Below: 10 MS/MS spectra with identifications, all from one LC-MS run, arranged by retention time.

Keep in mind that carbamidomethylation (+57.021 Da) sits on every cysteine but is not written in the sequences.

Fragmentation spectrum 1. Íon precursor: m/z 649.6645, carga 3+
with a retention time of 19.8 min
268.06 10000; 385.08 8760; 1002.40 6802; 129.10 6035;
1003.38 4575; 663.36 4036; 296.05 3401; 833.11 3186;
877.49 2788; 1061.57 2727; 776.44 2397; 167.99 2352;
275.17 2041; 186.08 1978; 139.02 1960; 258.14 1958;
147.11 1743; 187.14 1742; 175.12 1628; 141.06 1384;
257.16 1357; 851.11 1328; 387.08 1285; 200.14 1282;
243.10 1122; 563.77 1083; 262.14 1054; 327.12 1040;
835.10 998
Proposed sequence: ANGENSAKNPSTISTTVQK
Probability: 0.90
Ions assigned:
268.06 10000 = unknown; 385.08 8760 = unknown; 1002.40 6802 = unknown; 129.10 6035 = y1-H2O+;
1003.38 4575 = unknown; 663.36 4036 = y6+; 296.05 3401 = unknown; 833.11 3186 = unknown;
877.49 2788 = y8+; 1061.57 2727 = y10+; 776.44 2397 = y7+; 167.99 2352 = unknown;
275.17 2041 = y2+; 186.08 1978 = b2+; 139.02 1960 = unknown; 258.14 1958 = y2-NH3+;
147.11 1743 = y1+; 187.14 1742 = unknown; 175.12 1628 = unknown; 141.06 1384 = unknown;
257.16 1357 = y2-H2O+; 851.11 1328 = unknown; 387.08 1285 = unknown; 200.14 1282 = unknown;
243.10 1122 = b3+; 563.77 1083 = unknown; 262.14 1054 = unknown; 327.12 1040 = unknown;
835.10 998 = unknown

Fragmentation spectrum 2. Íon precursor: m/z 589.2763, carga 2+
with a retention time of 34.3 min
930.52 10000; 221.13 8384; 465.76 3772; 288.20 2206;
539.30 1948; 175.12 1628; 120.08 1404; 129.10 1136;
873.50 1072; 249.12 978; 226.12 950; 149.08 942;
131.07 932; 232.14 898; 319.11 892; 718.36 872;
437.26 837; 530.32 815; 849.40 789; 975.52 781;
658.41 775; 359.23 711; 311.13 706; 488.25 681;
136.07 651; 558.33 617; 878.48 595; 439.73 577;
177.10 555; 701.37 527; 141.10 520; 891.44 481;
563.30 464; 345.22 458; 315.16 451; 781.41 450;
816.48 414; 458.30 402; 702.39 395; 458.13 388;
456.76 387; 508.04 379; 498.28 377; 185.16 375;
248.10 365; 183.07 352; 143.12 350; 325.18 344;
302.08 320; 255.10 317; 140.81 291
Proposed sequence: EAQMCNVLGR
Probability: 0.90
Ions assigned:
930.52 10000 = unknown; 221.13 8384 = unknown; 465.76 3772 = unknown; 288.20 2206 = unknown;
539.30 1948 = unknown; 175.12 1628 = y1+; 120.08 1404 = unknown; 129.10 1136 = unknown;
873.50 1072 = unknown; 249.12 978 = unknown; 226.12 950 = unknown; 149.08 942 = unknown;
131.07 932 = unknown; 232.14 898 = y2+; 319.11 892 = unknown; 718.36 872 = y6+;
437.26 837 = unknown; 530.32 815 = unknown; 849.40 789 = y7+; 975.52 781 = unknown;
658.41 775 = unknown; 359.23 711 = unknown; 311.13 706 = b3-H2O+; 488.25 681 = unknown;
136.07 651 = unknown; 558.33 617 = y5+; 878.48 595 = unknown; 439.73 577 = unknown;
177.10 555 = unknown; 701.37 527 = unknown; 141.10 520 = unknown; 891.44 481 = unknown;
563.30 464 = unknown; 345.22 458 = y3+; 315.16 451 = unknown; 781.41 450 = unknown;
816.48 414 = unknown; 458.30 402 = unknown; 702.39 395 = unknown; 458.13 388 = unknown;
456.76 387 = unknown; 508.04 379 = unknown; 498.28 377 = unknown; 185.16 375 = unknown;
248.10 365 = unknown; 183.07 352 = b2-H2O+; 143.12 350 = unknown; 325.18 344 = unknown;
302.08 320 = unknown; 255.10 317 = unknown; 140.81 291 = unknown

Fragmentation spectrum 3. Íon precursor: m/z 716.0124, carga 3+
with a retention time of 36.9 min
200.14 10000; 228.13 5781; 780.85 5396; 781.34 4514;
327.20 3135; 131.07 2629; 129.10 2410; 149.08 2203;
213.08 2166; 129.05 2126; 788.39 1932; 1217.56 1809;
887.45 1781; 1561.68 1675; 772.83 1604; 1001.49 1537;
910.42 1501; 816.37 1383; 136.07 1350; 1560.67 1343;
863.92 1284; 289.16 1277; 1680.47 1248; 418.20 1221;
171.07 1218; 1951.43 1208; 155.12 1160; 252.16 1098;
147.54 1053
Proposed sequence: NLVTSAPDMSENVNQKENR
Probability: 0.90
Ions assigned:
200.14 10000 = a2+; 228.13 5781 = b2+; 780.85 5396 = y13++; 781.34 4514 = unknown;
327.20 3135 = b3+; 131.07 2629 = unknown; 129.10 2410 = unknown; 149.08 2203 = unknown;
213.08 2166 = int. PD; 129.05 2126 = unknown; 788.39 1932 = y6+; 1217.56 1809 = y10+;
887.45 1781 = y7+; 1561.68 1675 = y13+ 13C; 772.83 1604 = unknown; 1001.49 1537 = y8+;
910.42 1501 = y16++; 816.37 1383 = y14++; 136.07 1350 = unknown; 1560.67 1343 = y13+;
863.92 1284 = unknown; 289.16 1277 = y2+; 1680.47 1248 = unknown; 418.20 1221 = y3+;
171.07 1218 = unknown; 1951.43 1208 = unknown; 155.12 1160 = unknown; 252.16 1098 = unknown;
147.54 1053 = unknown

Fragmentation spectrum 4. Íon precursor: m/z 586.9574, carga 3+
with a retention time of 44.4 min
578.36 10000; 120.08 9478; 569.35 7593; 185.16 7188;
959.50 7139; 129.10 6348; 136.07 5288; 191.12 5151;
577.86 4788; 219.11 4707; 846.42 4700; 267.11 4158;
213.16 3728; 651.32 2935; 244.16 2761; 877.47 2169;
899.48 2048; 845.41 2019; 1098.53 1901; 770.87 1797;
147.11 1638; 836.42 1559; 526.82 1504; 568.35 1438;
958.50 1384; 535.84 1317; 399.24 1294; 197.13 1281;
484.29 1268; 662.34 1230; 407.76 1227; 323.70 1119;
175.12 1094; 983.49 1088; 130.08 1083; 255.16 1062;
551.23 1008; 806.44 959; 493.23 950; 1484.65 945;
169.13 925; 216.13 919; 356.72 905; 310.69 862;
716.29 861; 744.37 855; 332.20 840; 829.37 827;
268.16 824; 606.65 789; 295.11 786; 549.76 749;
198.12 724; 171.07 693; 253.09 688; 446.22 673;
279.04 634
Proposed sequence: AFGGQSLDFGKGGQAYR
Probability: 0.90
Ions assigned:
578.36 10000 = unknown; 120.08 9478 = immonium F; 569.35 7593 = unknown; 185.16 7188 = unknown;
959.50 7139 = unknown; 129.10 6348 = unknown; 136.07 5288 = immonium Y; 191.12 5151 = a2+;
577.86 4788 = unknown; 219.11 4707 = b2+; 846.42 4700 = unknown; 267.11 4158 = unknown;
213.16 3728 = unknown; 651.32 2935 = y6+; 244.16 2761 = unknown; 877.47 2169 = unknown;
899.48 2048 = unknown; 845.41 2019 = unknown; 1098.53 1901 = y10+; 770.87 1797 = y15++;
147.11 1638 = unknown; 836.42 1559 = y8+; 526.82 1504 = unknown; 568.35 1438 = unknown;
958.50 1384 = unknown; 535.84 1317 = unknown; 399.24 1294 = unknown; 197.13 1281 = unknown;
484.29 1268 = unknown; 662.34 1230 = unknown; 407.76 1227 = unknown; 323.70 1119 = unknown;
175.12 1094 = y1+; 983.49 1088 = y9+; 130.08 1083 = unknown; 255.16 1062 = unknown;
551.23 1008 = unknown; 806.44 959 = unknown; 493.23 950 = unknown; 1484.65 945 = unknown;
169.13 925 = unknown; 216.13 919 = unknown; 356.72 905 = unknown; 310.69 862 = unknown;
716.29 861 = unknown; 744.37 855 = unknown; 332.20 840 = unknown; 829.37 827 = unknown;
268.16 824 = unknown; 606.65 789 = unknown; 295.11 786 = unknown; 549.76 749 = y10++;
198.12 724 = unknown; 171.07 693 = unknown; 253.09 688 = unknown; 446.22 673 = unknown;
279.04 634 = unknown

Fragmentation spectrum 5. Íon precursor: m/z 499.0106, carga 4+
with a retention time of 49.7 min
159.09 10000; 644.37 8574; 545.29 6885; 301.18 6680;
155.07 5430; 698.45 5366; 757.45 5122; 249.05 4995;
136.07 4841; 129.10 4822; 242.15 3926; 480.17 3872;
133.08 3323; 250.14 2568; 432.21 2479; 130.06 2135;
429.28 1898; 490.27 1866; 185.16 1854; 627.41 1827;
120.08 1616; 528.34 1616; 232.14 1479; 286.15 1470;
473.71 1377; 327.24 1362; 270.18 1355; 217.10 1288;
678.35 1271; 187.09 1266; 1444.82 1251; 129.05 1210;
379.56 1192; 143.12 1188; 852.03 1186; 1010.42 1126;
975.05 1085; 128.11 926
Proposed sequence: M[Oxidation]GSGKGSPEYWVAVVKPGK
Probability: 0.90
Ions assigned:
159.09 10000 = immonium W; 644.37 8574 = unknown; 545.29 6885 = unknown; 301.18 6680 = y3+;
155.07 5430 = unknown; 698.45 5366 = y7+; 757.45 5122 = unknown; 249.05 4995 = unknown;
136.07 4841 = immonium Y; 129.10 4822 = y1-H2O+; 242.15 3926 = unknown; 480.17 3872 = unknown;
133.08 3323 = unknown; 250.14 2568 = unknown; 432.21 2479 = unknown; 130.06 2135 = unknown;
429.28 1898 = y4+; 490.27 1866 = unknown; 185.16 1854 = unknown; 627.41 1827 = y6+;
120.08 1616 = unknown; 528.34 1616 = y5+; 232.14 1479 = unknown; 286.15 1470 = unknown;
473.71 1377 = unknown; 327.24 1362 = int. VVK; 270.18 1355 = int. VAV; 217.10 1288 = unknown;
678.35 1271 = unknown; 187.09 1266 = unknown; 1444.82 1251 = unknown; 129.05 1210 = unknown;
379.56 1192 = unknown; 143.12 1188 = unknown; 852.03 1186 = unknown; 1010.42 1126 = b10+;
975.05 1085 = unknown; 128.11 926 = unknown
Another precursor seems to contribute: AGIIVLAEGR (2+), giving y2+ 232.14, b3+ 242.15, y4+ 432.21, y6+ 644.37, y7+ 757.45

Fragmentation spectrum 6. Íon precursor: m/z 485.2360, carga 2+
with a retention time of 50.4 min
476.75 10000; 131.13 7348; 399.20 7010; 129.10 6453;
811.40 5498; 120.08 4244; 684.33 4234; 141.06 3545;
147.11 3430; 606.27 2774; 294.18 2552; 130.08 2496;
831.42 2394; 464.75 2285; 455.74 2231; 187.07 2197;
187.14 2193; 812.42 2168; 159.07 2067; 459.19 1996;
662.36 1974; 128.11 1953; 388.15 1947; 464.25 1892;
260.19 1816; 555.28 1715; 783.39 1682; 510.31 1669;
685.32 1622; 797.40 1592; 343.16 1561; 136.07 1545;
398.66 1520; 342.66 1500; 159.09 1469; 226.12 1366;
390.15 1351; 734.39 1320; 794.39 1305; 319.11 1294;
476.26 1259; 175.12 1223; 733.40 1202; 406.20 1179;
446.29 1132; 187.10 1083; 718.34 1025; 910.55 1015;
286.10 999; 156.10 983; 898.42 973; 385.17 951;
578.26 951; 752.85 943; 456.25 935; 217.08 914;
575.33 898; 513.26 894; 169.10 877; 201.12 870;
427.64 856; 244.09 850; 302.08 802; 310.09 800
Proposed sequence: ADVENFFK
Probability: 0.99
Ions assigned:
476.75 10000 = unknown; 131.13 7348 = unknown; 399.20 7010 = unknown; 129.10 6453 = y1-H2O+;
811.40 5498 = unknown; 120.08 4244 = immonium F; 684.33 4234 = y5+; 141.06 3545 = unknown;
147.11 3430 = y1+; 606.27 2774 = unknown; 294.18 2552 = y2+; 130.08 2496 = y1-NH3+;
831.42 2394 = unknown; 464.75 2285 = unknown; 455.74 2231 = unknown; 187.07 2197 = b2+;
187.14 2193 = unknown; 812.42 2168 = unknown; 159.07 2067 = a2+; 459.19 1996 = unknown;
662.36 1974 = unknown; 128.11 1953 = unknown; 388.15 1947 = unknown; 464.25 1892 = unknown;
260.19 1816 = unknown; 555.28 1715 = y4+; 783.39 1682 = y6+; 510.31 1669 = unknown;
685.32 1622 = unknown; 797.40 1592 = unknown; 343.16 1561 = unknown; 136.07 1545 = unknown;
398.66 1520 = unknown; 342.66 1500 = y5++; 159.09 1469 = unknown; 226.12 1366 = unknown;
390.15 1351 = unknown; 734.39 1320 = unknown; 794.39 1305 = unknown; 319.11 1294 = unknown;
476.26 1259 = unknown; 175.12 1223 = unknown; 733.40 1202 = unknown; 406.20 1179 = unknown;
446.29 1132 = unknown; 187.10 1083 = unknown; 718.34 1025 = unknown; 910.55 1015 = unknown;
286.10 999 = unknown; 156.10 983 = unknown; 898.42 973 = y7+; 385.17 951 = unknown;
578.26 951 = unknown; 752.85 943 = unknown; 456.25 935 = unknown; 217.08 914 = unknown;
575.33 898 = unknown; 513.26 894 = unknown; 169.10 877 = unknown; 201.12 870 = unknown;
427.64 856 = unknown; 244.09 850 = unknown; 302.08 802 = unknown; 310.09 800 = unknown

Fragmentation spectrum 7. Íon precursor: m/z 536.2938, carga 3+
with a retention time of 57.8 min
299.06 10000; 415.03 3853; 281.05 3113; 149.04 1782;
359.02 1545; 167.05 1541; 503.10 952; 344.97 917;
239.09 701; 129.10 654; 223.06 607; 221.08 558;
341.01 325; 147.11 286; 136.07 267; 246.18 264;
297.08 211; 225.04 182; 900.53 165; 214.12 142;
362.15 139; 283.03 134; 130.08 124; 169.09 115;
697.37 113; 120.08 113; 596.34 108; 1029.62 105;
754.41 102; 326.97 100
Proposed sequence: VNSDYKELDIAIVK
Probability: 0.90
Ions assigned:
299.06 10000 = unknown; 415.03 3853 = unknown; 281.05 3113 = unknown; 149.04 1782 = unknown;
359.02 1545 = unknown; 167.05 1541 = unknown; 503.10 952 = unknown; 344.97 917 = unknown;
239.09 701 = unknown; 129.10 654 = y1-H2O+; 223.06 607 = unknown; 221.08 558 = unknown;
341.01 325 = unknown; 147.11 286 = y1+; 136.07 267 = immonium Y; 246.18 264 = y2+;
297.08 211 = unknown; 225.04 182 = unknown; 900.53 165 = y8+; 214.12 142 = b2+;
362.15 139 = unknown; 283.03 134 = unknown; 130.08 124 = y1-NH3+; 169.09 115 = unknown;
697.37 113 = y12++; 120.08 113 = unknown; 596.34 108 = y10++; 1029.62 105 = unknown;
754.41 102 = y13++; 326.97 100 = unknown

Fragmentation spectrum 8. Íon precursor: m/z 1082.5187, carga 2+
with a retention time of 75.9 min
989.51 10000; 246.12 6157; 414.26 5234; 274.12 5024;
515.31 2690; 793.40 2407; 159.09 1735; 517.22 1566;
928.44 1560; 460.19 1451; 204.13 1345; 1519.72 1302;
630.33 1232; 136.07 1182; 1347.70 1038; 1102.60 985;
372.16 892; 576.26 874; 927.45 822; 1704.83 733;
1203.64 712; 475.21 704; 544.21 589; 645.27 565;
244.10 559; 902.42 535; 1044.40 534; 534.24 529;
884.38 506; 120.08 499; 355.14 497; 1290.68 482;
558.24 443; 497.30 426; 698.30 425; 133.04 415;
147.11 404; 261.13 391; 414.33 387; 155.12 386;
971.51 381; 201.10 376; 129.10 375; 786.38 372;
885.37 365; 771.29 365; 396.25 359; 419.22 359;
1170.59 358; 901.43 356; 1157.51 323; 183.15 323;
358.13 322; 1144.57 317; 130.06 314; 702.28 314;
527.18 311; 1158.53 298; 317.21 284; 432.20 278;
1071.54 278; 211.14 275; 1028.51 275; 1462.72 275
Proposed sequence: CIWGQGDGSTIPVYDTPIGK
Probability: 0.99
Ions assigned:
989.51 10000 = y9+; 246.12 6157 = a2+; 414.26 5234 = y4+; 274.12 5024 = b2+;
515.31 2690 = y5+; 793.40 2407 = y7+; 159.09 1735 = immonium W; 517.22 1566 = b4+;
928.44 1560 = unknown; 460.19 1451 = b3+; 204.13 1345 = y2+; 1519.72 1302 = y15+;
630.33 1232 = y6+; 136.07 1182 = immonium Y; 1347.70 1038 = y13+; 1102.60 985 = y10+;
372.16 892 = int. WGQ; 576.26 874 = int. PVYDT; 927.45 822 = unknown; 1704.83 733 = y17+;
1203.64 712 = y11+; 475.21 704 = int. PVYD; 544.21 589 = unknown; 645.27 565 = b5+;
244.10 559 = int. WG; 902.42 535 = unknown; 1044.40 534 = b10-H2O+; 534.24 529 = unknown;
884.38 506 = unknown; 120.08 499 = unknown; 355.14 497 = unknown; 1290.68 482 = y12+;
558.24 443 = unknown; 497.30 426 = y5-H2O+; 698.30 425 = unknown; 133.04 415 = a1+;
147.11 404 = y1+; 261.13 391 = unknown; 414.33 387 = unknown; 155.12 386 = unknown;
971.51 381 = y9-H2O+; 201.10 376 = unknown; 129.10 375 = y1-H2O+; 786.38 372 = unknown;
885.37 365 = unknown; 771.29 365 = unknown; 396.25 359 = y4-H2O+; 419.22 359 = unknown;
1170.59 358 = unknown; 901.43 356 = unknown; 1157.51 323 = unknown; 183.15 323 = int. IP-CO;
358.13 322 = int. GQGD; 1144.57 317 = unknown; 130.06 314 = unknown; 702.28 314 = b6+;
527.18 311 = unknown; 1158.53 298 = unknown; 317.21 284 = y3+; 432.20 278 = a3+;
1071.54 278 = unknown; 211.14 275 = int. IP; 1028.51 275 = unknown; 1462.72 275 = y14+

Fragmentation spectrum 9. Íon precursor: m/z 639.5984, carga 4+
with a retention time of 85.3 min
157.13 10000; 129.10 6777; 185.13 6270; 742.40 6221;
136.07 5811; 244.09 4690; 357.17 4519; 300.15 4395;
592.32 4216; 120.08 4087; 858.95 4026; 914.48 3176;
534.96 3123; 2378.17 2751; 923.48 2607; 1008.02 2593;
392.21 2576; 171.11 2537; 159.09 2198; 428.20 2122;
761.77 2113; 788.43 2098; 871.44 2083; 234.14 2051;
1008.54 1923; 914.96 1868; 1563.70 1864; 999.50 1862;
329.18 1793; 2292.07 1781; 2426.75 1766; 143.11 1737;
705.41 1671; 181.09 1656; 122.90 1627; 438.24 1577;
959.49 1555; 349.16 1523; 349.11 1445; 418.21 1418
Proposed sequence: ALDAGIVAQAALDVFTKEPPAKDSK
Probability: 0.90
Ions assigned:
157.13 10000 = a2+; 129.10 6777 = y1-H2O+; 185.13 6270 = b2+; 742.40 6221 = y7+;
136.07 5811 = unknown; 244.09 4690 = int. DAG; 357.17 4519 = int. LDAG; 300.15 4395 = b3+;
592.32 4216 = unknown; 120.08 4087 = immonium F; 858.95 4026 = y16++; 914.48 3176 = unknown;
534.96 3123 = unknown; 2378.17 2751 = unknown; 923.48 2607 = unknown; 1008.02 2593 = y19++;
392.21 2576 = unknown; 171.11 2537 = unknown; 159.09 2198 = unknown; 428.20 2122 = b5+;
761.77 2113 = unknown; 788.43 2098 = unknown; 871.44 2083 = y8+; 234.14 2051 = y2+;
1008.54 1923 = unknown; 914.96 1868 = unknown; 1563.70 1864 = unknown; 999.50 1862 = unknown;
329.18 1793 = unknown; 2292.07 1781 = unknown; 2426.75 1766 = unknown; 143.11 1737 = unknown;
705.41 1671 = unknown; 181.09 1656 = unknown; 122.90 1627 = unknown; 438.24 1577 = unknown;
959.49 1555 = unknown; 349.16 1523 = y3+; 349.11 1445 = unknown; 418.21 1418 = unknown

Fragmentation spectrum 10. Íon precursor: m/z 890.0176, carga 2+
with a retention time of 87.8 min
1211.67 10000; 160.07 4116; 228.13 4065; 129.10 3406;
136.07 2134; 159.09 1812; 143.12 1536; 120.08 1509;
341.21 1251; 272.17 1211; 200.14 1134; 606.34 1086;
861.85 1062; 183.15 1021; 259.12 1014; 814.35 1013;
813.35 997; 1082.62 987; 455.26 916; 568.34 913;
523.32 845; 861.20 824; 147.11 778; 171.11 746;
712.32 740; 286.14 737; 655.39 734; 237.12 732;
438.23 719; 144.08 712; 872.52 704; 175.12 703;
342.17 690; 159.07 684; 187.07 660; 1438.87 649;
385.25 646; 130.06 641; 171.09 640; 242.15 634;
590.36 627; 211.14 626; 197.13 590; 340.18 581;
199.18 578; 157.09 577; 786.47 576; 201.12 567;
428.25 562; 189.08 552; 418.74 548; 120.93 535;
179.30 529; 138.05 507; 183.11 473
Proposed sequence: LNLNIPQNNIFLLPR
Probability: 0.99
Ions assigned:
1211.67 10000 = y10+; 160.07 4116 = unknown; 228.13 4065 = b2+; 129.10 3406 = unknown;
136.07 2134 = unknown; 159.09 1812 = unknown; 143.12 1536 = unknown; 120.08 1509 = immonium F;
341.21 1251 = b3+; 272.17 1211 = y2+; 200.14 1134 = a2+; 606.34 1086 = y10++;
861.85 1062 = unknown; 183.15 1021 = unknown; 259.12 1014 = unknown; 814.35 1013 = unknown;
813.35 997 = unknown; 1082.62 987 = unknown; 455.26 916 = b4+; 568.34 913 = b5+;
523.32 845 = unknown; 861.20 824 = unknown; 147.11 778 = unknown; 171.11 746 = unknown;
712.32 740 = unknown; 286.14 737 = unknown; 655.39 734 = unknown; 237.12 732 = unknown;
438.23 719 = b4-NH3+; 144.08 712 = unknown; 872.52 704 = unknown; 175.12 703 = y1+;
342.17 690 = int. NLN; 159.07 684 = unknown; 187.07 660 = unknown; 1438.87 649 = unknown;
385.25 646 = y3+; 130.06 641 = unknown; 171.09 640 = unknown; 242.15 634 = unknown;
590.36 627 = unknown; 211.14 626 = unknown; 197.13 590 = unknown; 340.18 581 = unknown;
199.18 578 = unknown; 157.09 577 = unknown; 786.47 576 = unknown; 201.12 567 = unknown;
428.25 562 = y7-NH3++; 189.08 552 = unknown; 418.74 548 = unknown; 120.93 535 = unknown;
179.30 529 = unknown; 138.05 507 = unknown; 183.11 473 = unknown

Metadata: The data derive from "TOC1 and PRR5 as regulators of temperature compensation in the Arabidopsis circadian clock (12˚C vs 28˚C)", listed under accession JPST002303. The sample originates from Arabidopsis thaliana. enzyme=trypsin. MS2 spectra: HCD, acquired on Orbitrap Exploris 480.